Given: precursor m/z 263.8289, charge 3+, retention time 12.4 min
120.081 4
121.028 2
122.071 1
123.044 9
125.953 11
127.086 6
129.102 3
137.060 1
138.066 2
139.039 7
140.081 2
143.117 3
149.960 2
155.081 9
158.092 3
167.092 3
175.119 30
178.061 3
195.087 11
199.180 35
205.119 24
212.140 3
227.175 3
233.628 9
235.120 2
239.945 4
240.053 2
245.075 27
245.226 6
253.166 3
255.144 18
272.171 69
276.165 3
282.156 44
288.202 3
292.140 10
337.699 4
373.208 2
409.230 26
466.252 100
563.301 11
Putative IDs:
1) LLPGHPR	almost certain
Mods: none
Chemical formula: C36H60N12O8
Monoisotopic mass: 788.4657 Da
Bonds covered: 5 of 6
Neutral mass: 788.465 Da
Assigned peaks:
- y1, 175.119
- y2, 272.171
- y3, 409.230
- y3^2, 205.119
- y4, 466.252
- y4^2, 233.628
- y5, 563.301
- y5^2, 282.156
- b2, 227.175
- y1-17, 158.092
- y2-17, 255.144
- a2, 199.180
- int PG-28, 127.086
- int PG, 155.081
- int GH-28, 167.092
- int GH, 195.087
- int HP, 235.120
- int PGH, 292.140

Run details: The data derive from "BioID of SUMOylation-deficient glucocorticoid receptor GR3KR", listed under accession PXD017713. This one is from Homo sapiens. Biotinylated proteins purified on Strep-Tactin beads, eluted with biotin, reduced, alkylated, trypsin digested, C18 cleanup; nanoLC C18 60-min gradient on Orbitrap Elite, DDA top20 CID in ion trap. Conditions of this sample: strain: Flp-In 293 T-REx; material: cells; genotype: BirA*-GR3KR SUMOylation-deficient glucocorticoid receptor (K277,293,703R), tetracycline-inducible; treatment: vehicle (ethanol); time: 6 h; extract: Strep-Tactin biotin pull-down. Peptides were produced with trypsin as the protease. These are HCD spectra acquired on LTQ Orbitrap Elite.